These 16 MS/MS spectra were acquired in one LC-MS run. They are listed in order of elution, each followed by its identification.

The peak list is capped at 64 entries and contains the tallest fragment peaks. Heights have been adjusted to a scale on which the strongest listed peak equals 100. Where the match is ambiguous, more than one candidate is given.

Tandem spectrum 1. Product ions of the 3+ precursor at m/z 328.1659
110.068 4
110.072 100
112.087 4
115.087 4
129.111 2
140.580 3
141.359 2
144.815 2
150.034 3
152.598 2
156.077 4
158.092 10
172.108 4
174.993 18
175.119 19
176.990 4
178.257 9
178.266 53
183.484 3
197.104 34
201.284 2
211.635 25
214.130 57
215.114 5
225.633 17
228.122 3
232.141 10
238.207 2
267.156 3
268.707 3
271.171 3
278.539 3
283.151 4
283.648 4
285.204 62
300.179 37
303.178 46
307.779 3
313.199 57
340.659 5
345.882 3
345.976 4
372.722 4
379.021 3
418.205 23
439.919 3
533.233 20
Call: RGVHDDAGR
Estimated confidence: very strong, 99%
Matched intensity: 68% | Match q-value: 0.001
Peak annotations: 110.072 = imm. H | 285.204 = a3 | 214.130 = b2 | 313.199 = b3 | 303.178 = y3 | 197.104 = b2-17 | 418.205 = y4 | 533.233 = y5 | 175.119 = y1 | 225.633 = b4^2+ | 232.141 = y2 | 158.092 = y1-17 | 340.659 = b6^2+ | 215.114 = y2-17 | 112.087 = imm. R-17

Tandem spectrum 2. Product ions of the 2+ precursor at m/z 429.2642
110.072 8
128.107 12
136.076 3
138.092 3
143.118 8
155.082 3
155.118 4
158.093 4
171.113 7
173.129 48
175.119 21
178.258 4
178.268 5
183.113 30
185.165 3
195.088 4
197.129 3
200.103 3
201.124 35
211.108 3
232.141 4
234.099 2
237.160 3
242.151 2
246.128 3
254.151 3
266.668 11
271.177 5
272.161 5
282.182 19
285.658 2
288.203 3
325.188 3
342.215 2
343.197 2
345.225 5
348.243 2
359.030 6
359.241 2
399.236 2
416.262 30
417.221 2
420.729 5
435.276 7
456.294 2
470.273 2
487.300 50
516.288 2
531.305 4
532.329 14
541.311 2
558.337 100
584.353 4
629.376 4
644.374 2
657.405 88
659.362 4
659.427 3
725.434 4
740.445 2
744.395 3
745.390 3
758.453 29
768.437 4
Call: VTVAAGALR
Estimated confidence: very strong, 99%
Matched intensity: 76% | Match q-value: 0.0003
Peak annotations: 558.337 = y6 | 657.405 = y7 | 487.300 = y5 | 173.129 = a2 | 201.124 = b2 | 183.113 = b2-18 | 416.262 = y4 | 758.453 = y8 | 175.119 = y1 | 282.182 = b3-18 | 143.118 = internal VA-28 | 171.113 = internal VA | 271.177 = y2-17 | 272.161 = internal TVA | 158.093 = y1-17 | 254.151 = internal TVA-18 | 200.103 = internal AAG | 288.203 = y2 | 470.273 = y5-17 | 242.151 = internal VAA | 399.236 = y4-17 | 541.311 = y6-17 | 740.445 = y8-18 | 359.241 = y3 | 343.197 = internal TVAA | 342.215 = y3-17

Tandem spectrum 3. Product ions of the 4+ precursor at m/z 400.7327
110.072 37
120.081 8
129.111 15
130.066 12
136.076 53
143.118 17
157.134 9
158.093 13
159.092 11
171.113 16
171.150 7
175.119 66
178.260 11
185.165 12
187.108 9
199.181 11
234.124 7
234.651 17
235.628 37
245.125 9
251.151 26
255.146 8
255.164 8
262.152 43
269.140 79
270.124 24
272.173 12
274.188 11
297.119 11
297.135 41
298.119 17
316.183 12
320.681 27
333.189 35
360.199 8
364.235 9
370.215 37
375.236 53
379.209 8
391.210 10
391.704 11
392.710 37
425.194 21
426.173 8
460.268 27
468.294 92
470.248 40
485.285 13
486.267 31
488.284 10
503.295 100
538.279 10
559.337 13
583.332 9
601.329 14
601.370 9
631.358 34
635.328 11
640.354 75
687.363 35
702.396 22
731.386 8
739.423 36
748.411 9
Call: LLHQQGAIVGLHGTR
Estimated confidence: very strong, 99%
Matched intensity: 30% | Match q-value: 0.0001
Peak annotations: 640.354 = y6 | 175.119 = y1 | 470.248 = y4 | 370.215 = y7^2+ | 110.072 = imm. H | 235.628 = y4^2+ | 739.423 = y7 | 333.189 = y3 | 320.681 = y6^2+ | 158.093 = y1-17 | 199.181 = a2 | 748.411 = b7 | 364.235 = b3 | 583.332 = y5 | 379.209 = internal LHQ | 731.386 = b7-17

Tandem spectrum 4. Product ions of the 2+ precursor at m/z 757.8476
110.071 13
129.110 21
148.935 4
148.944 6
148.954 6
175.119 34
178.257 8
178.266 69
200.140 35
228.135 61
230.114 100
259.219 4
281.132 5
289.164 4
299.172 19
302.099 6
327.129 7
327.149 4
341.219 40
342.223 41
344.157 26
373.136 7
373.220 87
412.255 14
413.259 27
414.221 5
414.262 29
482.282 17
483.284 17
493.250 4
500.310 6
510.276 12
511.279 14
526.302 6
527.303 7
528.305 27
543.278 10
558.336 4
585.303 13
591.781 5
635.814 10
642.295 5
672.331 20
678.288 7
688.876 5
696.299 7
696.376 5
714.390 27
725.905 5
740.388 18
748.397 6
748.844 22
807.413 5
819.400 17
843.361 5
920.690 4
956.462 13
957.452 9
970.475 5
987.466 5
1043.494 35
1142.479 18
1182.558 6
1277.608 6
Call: EDGAVSHFSPDPTR
Estimated confidence: very strong, 99%
Matched intensity: 34% | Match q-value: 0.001
Peak annotations: 373.220 = y3 | 228.135 = internal GAV | 1043.494 = y9 | 175.119 = y1 | 748.844 = p-18^2+ | 672.331 = y6 | 1142.479 = b11 | 819.400 = y7 | 585.303 = y5 | 956.462 = y8 | 110.071 = imm. H | 635.814 = y12^2+ | 678.288 = b7-18 | 696.299 = b7 | 373.136 = b4 | 302.099 = b3 | 843.361 = b8

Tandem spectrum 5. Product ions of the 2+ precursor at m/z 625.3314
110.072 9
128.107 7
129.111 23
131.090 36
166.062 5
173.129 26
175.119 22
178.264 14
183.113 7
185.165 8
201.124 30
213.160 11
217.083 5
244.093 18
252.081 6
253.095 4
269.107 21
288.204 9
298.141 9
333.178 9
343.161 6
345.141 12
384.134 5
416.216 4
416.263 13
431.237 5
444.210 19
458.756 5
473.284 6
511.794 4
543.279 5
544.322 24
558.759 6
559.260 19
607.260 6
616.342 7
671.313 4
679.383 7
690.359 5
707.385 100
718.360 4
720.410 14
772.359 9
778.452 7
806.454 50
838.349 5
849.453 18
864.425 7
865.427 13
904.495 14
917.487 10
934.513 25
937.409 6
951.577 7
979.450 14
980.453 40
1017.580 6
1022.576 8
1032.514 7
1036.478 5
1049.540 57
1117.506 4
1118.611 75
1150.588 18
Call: VTDQVYQQLR
Estimated confidence: very strong, 99%
Matched intensity: 50% | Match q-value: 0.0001
Peak annotations: 707.385 = y5 | 1049.540 = y8 | 806.454 = y6 | 201.124 = b2 | 173.129 = a2 | 934.513 = y7 | 544.322 = y4 | 175.119 = y1 | 444.210 = b4 | 244.093 = internal DQ | 1150.588 = y9 | 416.263 = y3 | 345.141 = internal TDQ | 917.487 = y7-17 | 298.141 = b3-18 | 288.204 = y2 | 183.113 = b2-18 | 1032.514 = y8-17 | 343.161 = internal DQV | 543.279 = b5 | 217.083 = internal TD | 690.359 = y5-17 | 416.216 = a4
Likely interfering peptide: MHDFEDLANR, 2+, precursor 624.28. Ions: 269.107 = b2 | 384.134 = b3 | 473.284 = y4 | 864.425 = y7 | 979.450 = y8

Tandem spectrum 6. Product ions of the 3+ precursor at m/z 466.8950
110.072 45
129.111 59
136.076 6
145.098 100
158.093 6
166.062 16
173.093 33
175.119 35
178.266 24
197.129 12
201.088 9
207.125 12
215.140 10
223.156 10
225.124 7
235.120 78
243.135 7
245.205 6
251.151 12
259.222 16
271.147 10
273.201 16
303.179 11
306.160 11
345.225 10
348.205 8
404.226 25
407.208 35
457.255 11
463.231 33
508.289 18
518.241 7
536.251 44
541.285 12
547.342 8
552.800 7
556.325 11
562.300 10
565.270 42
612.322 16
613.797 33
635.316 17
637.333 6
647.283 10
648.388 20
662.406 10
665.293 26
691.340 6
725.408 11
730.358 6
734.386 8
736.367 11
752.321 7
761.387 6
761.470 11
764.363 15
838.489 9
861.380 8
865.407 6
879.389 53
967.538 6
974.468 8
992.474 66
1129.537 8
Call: TAPHIDVEETMR
Estimated confidence: very strong, 99%
Matched intensity: 64% | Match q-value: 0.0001
Peak annotations: 145.098 = a2 | 235.120 = internal PH | 992.474 = b9 | 879.389 = y7 | 110.072 = imm. H | 536.251 = y4 | 565.270 = y9^2+ | 175.119 = y1 | 407.208 = b4 | 173.093 = b2 | 463.231 = internal PHID | 613.797 = y10^2+ | 665.293 = y5 | 635.316 = b6 | 764.363 = y6 | 207.125 = internal PH-28 | 251.151 = internal HI | 306.160 = y2 | 223.156 = internal HI-28 | 647.283 = y5-18 | 562.300 = internal PHIDV | 348.205 = internal PHI | 734.386 = b7 | 861.380 = y7-18 | 974.468 = b9-18 | 1129.537 = y9 | 518.241 = y4-18 | 158.093 = y1-17 | 691.340 = internal PHIDVE

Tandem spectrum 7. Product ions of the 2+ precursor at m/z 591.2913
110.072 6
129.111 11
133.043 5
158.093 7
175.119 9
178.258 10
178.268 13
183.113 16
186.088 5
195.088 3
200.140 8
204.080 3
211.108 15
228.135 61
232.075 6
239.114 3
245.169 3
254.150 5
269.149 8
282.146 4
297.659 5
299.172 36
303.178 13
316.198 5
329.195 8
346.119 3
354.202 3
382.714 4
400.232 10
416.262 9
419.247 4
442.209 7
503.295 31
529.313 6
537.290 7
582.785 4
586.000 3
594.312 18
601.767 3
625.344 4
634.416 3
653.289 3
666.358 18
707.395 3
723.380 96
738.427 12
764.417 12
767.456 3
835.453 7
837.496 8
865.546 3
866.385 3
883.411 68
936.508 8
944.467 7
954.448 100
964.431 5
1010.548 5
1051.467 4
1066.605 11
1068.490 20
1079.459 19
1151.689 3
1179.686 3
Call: LNAC(cam)GYSLGAR
Estimated confidence: very strong, 99%
Matched intensity: 66% | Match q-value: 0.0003
Peak annotations: 954.448 = y9 | 723.380 = y7 | 883.411 = y8 | 228.135 = b2 | 299.172 = b3 | 503.295 = y5 | 1068.490 = y10 | 666.358 = y6 | 211.108 = b2-17 | 303.178 = y3 | 416.262 = y4 | 175.119 = y1 | 200.140 = a2 | 442.209 = y8^2+ | 158.093 = y1-17 | 232.075 = internal AC(cam) | 186.088 = internal NA | 133.043 = imm. C(cam) | 1051.467 = y10-17 | 282.146 = b3-17 | 346.119 = internal NAC(cam) | 866.385 = y8-17 | 204.080 = internal AC(cam)-28
Likely interfering peptide: GSNRPLLVTAGLGHAPGR, 3+, precursor 591.67. Ions: 329.195 = y3 | 400.232 = y4 | 537.290 = y5 | 594.312 = y6 | 625.344 = b6 | 707.395 = y7 | 738.427 = b7 | 764.417 = y8 | 835.453 = y9 | 837.496 = b8 | 936.508 = y10 | 1066.605 = b11 | 1179.686 = b12

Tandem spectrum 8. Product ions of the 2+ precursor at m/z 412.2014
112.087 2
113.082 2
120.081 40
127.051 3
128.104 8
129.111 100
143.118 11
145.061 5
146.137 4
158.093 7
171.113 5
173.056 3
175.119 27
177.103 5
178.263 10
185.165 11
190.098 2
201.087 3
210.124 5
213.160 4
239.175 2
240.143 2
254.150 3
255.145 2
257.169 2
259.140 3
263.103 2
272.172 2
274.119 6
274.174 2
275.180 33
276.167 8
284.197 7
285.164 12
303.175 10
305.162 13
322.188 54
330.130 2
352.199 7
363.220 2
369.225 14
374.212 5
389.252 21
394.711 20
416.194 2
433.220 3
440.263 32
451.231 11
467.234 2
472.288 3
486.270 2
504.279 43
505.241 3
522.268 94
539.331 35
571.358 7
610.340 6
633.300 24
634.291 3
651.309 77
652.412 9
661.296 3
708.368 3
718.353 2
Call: DGFDLTR
Estimated confidence: very strong, 99%
Matched intensity: 19% | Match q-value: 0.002
Peak annotations: 504.279 = y4 | 120.081 = imm. F | 175.119 = y1 | 389.252 = y3 | 276.167 = y2 | 158.093 = y1-17 | 145.061 = a2 | 259.140 = y2-17 | 173.056 = b2 | 708.368 = y6 | 486.270 = y4-18 | 112.087 = imm. R-17

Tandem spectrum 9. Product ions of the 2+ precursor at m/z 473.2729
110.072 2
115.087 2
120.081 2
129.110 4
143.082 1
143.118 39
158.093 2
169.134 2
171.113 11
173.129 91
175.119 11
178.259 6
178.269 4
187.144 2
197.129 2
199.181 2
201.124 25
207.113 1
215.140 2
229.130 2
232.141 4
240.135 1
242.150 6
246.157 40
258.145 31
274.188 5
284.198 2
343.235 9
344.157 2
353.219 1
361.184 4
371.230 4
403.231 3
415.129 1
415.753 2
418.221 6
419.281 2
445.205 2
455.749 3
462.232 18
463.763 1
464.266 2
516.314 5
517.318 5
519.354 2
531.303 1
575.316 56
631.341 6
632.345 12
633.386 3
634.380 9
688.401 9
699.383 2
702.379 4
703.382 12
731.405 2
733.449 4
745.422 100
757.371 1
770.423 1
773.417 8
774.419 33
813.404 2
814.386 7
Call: SLGIITDAR
Estimated confidence: very strong, 99%
Matched intensity: 64% | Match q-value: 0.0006
Peak annotations: 745.422 = y7 | 173.129 = a2 | 575.316 = y5 | 246.157 = y2 | 258.145 = b3 | 201.124 = b2 | 462.232 = y4 | 175.119 = y1 | 343.235 = a4 | 688.401 = y6 | 371.230 = b4 | 361.184 = y3 | 229.130 = y2-17 | 187.144 = internal IT-28 | 344.157 = y3-17 | 284.198 = internal LGI | 197.129 = internal IT-18 | 445.205 = y4-17 | 215.140 = internal IT | 464.266 = p-18^2+ | 158.093 = y1-17 | 353.219 = b4-18 | 240.135 = b3-18
Likely interfering peptide: GIAADIEVR, 2+, precursor 472.26. Ions: 171.113 = b2 | 242.150 = b3 | 274.188 = y2 | 403.231 = y3 | 516.314 = y4 | 631.341 = y5 | 702.379 = y6 | 773.417 = y7

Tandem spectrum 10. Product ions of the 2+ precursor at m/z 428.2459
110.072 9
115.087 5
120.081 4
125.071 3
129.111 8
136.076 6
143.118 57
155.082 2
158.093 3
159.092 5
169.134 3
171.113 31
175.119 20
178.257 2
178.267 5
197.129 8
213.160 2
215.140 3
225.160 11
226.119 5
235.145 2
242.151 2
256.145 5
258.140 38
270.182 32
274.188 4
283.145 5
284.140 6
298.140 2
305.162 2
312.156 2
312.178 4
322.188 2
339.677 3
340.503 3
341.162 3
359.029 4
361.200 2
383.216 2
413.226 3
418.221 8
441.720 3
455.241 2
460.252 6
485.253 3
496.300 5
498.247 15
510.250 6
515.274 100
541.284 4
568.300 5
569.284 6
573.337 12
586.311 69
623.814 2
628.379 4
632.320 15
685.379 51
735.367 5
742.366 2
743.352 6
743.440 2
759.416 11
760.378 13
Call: GLVAPGWR
Estimated confidence: very strong, 99%
Matched intensity: 67% | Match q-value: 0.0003
Peak annotations: 515.274 = y4 | 586.311 = y5 | 143.118 = a2 | 685.379 = y6 | 258.140 = y4^2+ | 270.182 = b3 | 171.113 = b2 | 175.119 = y1 | 498.247 = y4-17 | 418.221 = y3 | 569.284 = y5-17 | 159.092 = imm. W | 226.119 = internal APG | 158.093 = y1-17 | 341.162 = internal PGW | 155.082 = internal PG | 213.160 = internal LV | 361.200 = y2

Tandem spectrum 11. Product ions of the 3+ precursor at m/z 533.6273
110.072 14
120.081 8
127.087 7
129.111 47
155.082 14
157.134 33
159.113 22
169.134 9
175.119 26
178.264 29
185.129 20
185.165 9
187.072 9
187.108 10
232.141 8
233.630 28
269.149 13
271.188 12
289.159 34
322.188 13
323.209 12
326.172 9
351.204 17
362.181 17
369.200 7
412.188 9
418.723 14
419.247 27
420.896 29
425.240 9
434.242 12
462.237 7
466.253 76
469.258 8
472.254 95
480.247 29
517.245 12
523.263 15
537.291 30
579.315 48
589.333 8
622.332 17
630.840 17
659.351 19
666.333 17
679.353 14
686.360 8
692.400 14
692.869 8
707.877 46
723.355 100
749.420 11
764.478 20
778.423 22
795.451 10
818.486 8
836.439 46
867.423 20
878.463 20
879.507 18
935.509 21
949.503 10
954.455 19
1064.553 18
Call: LAPGPVEVIGEAPHGR
Estimated confidence: very strong, 99%
Matched intensity: 61% | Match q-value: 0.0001
Peak annotations: 723.355 = y7 | 472.254 = y14^3+ | 466.253 = y4 | 579.315 = internal PGPVEV | 707.877 = y14^2+ | 836.439 = y8 | 157.134 = a2 | 537.291 = y5 | 480.247 = internal PGPVE | 233.630 = y4^2+ | 175.119 = y1 | 935.509 = y9 | 185.129 = b2 | 659.351 = y13^2+ | 1064.553 = y10 | 351.204 = internal PGPV | 362.181 = y7^2+ | 630.840 = y12^2+ | 622.332 = y12-17^2+ | 666.333 = y6 | 110.072 = imm. H | 418.723 = y8^2+ | 155.082 = internal PG | 269.149 = y5^2+ | 425.240 = internal PVEV | 326.172 = internal PVE | 187.072 = internal GE | 232.141 = y2 | 369.200 = y3 | 127.087 = internal PG-28

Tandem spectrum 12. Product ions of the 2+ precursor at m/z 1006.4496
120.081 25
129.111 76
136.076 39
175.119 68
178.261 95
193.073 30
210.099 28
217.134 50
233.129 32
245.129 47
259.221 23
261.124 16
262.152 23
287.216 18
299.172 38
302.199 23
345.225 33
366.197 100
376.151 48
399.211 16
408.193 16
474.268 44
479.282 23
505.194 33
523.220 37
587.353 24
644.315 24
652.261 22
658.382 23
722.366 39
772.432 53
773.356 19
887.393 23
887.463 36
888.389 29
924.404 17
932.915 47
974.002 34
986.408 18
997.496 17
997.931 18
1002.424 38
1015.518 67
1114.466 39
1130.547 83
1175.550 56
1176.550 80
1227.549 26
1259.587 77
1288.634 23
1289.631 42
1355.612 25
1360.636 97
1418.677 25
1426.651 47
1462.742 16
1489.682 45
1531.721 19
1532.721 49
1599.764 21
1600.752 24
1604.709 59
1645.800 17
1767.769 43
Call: FPYDETEDQDNAIEAVR
Estimated confidence: very strong, 99%
Matched intensity: 50% | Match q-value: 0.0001
Peak annotations: 1360.636 = y12 | 1130.547 = y10 | 1259.587 = y11 | 175.119 = y1 | 1015.518 = y9 | 1604.709 = y14 | 772.432 = y7 | 217.134 = a2 | 376.151 = internal PYD | 932.915 = y16^2+ | 245.129 = b2 | 1489.682 = y13 | 474.268 = y4 | 1767.769 = y15 | 136.076 = imm. Y | 299.172 = internal NAI | 523.220 = b4 | 887.463 = y8 | 345.225 = y3 | 505.194 = internal PYDE | 233.129 = internal PY-28 | 120.081 = imm. F | 587.353 = y5 | 652.261 = b5 | 997.931 = p-17^2+ | 924.404 = y16-17^2+ | 408.193 = b3 | 261.124 = internal PY

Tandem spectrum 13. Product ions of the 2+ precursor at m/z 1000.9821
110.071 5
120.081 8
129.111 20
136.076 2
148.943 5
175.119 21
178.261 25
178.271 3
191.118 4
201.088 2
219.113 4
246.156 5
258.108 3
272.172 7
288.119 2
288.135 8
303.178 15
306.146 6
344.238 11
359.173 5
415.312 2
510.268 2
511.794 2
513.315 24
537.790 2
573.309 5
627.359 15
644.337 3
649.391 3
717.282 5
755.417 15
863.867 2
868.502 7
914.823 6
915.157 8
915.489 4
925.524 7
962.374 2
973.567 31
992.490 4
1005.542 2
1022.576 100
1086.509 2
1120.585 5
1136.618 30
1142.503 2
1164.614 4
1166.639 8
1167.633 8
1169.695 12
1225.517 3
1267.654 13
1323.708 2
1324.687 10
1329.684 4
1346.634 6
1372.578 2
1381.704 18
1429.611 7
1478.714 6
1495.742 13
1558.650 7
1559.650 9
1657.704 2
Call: AFSAENGGMNPGLQNPLGAR
Estimated confidence: very strong, 99%
Matched intensity: 60% | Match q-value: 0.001
Peak annotations: 1022.576 = y10 | 1136.618 = y11 | 513.315 = y5 | 175.119 = y1 | 1381.704 = y14 | 627.359 = y6 | 303.178 = y3 | 755.417 = y7 | 1495.742 = y15 | 1267.654 = y12 | 1324.687 = y13 | 288.135 = b3-18 | 120.081 = imm. F | 925.524 = y9 | 868.502 = y8 | 1478.714 = y15-17 | 306.146 = b3 | 717.282 = b8-17 | 246.156 = y2 | 359.173 = b4-18 | 191.118 = a2 | 219.113 = b2 | 201.088 = internal AE | 511.794 = y10^2+ | 510.268 = internal PGLQN | 288.119 = internal SAE | 962.374 = b10-17 | 1005.542 = y10-17

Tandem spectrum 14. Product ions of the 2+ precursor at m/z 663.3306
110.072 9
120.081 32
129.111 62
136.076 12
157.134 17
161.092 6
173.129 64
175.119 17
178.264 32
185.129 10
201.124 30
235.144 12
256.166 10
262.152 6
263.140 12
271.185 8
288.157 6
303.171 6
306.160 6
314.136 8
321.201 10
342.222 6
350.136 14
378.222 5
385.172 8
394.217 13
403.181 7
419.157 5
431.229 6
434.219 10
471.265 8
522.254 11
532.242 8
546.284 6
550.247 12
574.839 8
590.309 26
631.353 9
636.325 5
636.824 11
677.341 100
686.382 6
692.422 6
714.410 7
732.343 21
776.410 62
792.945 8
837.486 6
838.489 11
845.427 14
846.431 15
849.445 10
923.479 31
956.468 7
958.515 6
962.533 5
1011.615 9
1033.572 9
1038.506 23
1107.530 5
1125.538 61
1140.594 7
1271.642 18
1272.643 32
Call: SLSDFVSGVQMR
Estimated confidence: very strong, 99%
Matched intensity: 51% | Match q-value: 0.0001
Peak annotations: 677.341 = y6 | 173.129 = a2 | 776.410 = y7 | 1125.538 = y10 | 120.081 = imm. F | 923.479 = y8 | 201.124 = b2 | 590.309 = y5 | 1038.506 = y9 | 175.119 = y1 | 350.136 = internal SDF | 550.247 = b5 | 522.254 = a5 | 434.219 = y3 | 532.242 = b5-18 | 385.172 = b4-18 | 403.181 = b4 | 288.157 = b3 | 306.160 = y2 | 1107.530 = y10-18

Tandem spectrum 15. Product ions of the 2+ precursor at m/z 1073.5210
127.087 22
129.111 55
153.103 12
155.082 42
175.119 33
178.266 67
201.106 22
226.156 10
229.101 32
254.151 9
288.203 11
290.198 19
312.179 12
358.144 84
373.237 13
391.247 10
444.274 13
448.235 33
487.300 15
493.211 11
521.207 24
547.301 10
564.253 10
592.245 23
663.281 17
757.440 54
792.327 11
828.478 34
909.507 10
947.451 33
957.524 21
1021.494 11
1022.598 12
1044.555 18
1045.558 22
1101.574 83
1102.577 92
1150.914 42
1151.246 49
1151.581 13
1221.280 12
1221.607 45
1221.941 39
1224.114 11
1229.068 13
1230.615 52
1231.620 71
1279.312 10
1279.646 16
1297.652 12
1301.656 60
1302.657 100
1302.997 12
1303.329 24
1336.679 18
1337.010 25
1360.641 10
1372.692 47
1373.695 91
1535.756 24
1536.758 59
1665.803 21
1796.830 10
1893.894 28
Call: GPVPMEYAAEGSEAPLVC(cam)LR
Estimated confidence: very strong, 99%
Matched intensity: 46% | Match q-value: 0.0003
Peak annotations: 1102.577 = y10 M+1 | 358.144 = internal PME | 1101.574 = y10 | 1231.620 = y11 M+1 | 1301.656 = y12 | 757.440 = y6 | 1230.615 = y11 | 1372.692 = y13 | 155.082 = b2 | 828.478 = y7 | 175.119 = y1 | 448.235 = y3 | 521.207 = internal PMEY | 1535.756 = y14 | 592.245 = internal PMEYA | 1045.558 = y9 M+1 | 127.087 = a2 | 957.524 = y8 | 1044.555 = y9 | 663.281 = internal PMEYAA | 288.203 = y2 | 547.301 = y4 | 226.156 = a3 | 254.151 = b3

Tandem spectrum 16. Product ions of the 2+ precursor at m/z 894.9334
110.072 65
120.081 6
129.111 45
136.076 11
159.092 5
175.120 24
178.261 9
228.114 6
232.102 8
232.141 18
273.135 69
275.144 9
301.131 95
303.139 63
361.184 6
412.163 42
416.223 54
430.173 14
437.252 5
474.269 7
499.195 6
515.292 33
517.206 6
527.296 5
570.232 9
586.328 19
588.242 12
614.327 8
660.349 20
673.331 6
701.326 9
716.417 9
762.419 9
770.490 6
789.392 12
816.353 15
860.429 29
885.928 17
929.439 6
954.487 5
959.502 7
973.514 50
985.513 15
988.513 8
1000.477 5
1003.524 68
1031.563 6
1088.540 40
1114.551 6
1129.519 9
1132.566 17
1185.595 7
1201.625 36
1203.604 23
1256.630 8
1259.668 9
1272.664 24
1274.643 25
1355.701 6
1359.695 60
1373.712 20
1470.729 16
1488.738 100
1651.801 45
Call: HYESALDIAEWLEGR
Estimated confidence: very strong, 99%
Matched intensity: 63% | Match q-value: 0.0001
Peak annotations: 1488.738 = y13 | 301.131 = b2 | 273.135 = a2 | 110.072 = imm. H | 1359.695 = y12 | 973.514 = y8 | 1651.801 = y14 | 412.163 = b3-18 | 1088.540 = y9 | 1201.625 = y10 | 860.429 = y7 | 175.120 = y1 | 1272.664 = y11 | 660.349 = y5 | 232.141 = y2 | 885.928 = p-18^2+ | 1470.729 = y13-18 | 816.353 = b7 | 430.173 = b3 | 789.392 = y6 | 588.242 = b5 | 136.076 = imm. Y | 1129.519 = b10 | 570.232 = b5-18 | 701.326 = b6 | 474.269 = y4 | 929.439 = b8 | 361.184 = y3 | 517.206 = b4 | 499.195 = b4-18 | 673.331 = a6 | 159.092 = imm. W | 1000.477 = b9

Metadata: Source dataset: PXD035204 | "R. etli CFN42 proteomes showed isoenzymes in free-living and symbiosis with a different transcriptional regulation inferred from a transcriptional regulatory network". Sample species: Rhizobium etli CFN 42. Cells lysed in urea/CHAPS, reduced, alkylated with IAA, ethanol-precipitated, lysines chemically acetylated, trypsin-digested, SDC removed; nano-LC-MS/MS on Orbitrap, MaxQuant label-free identification. Sample details: strain: CFN42; material: free-living cells; setting: free-living culture; time: 6 h growth; medium: minimal medium with ammonium chloride and succinate. enzyme=trypsin. How were the spectra acquired? On LTQ, using HCD.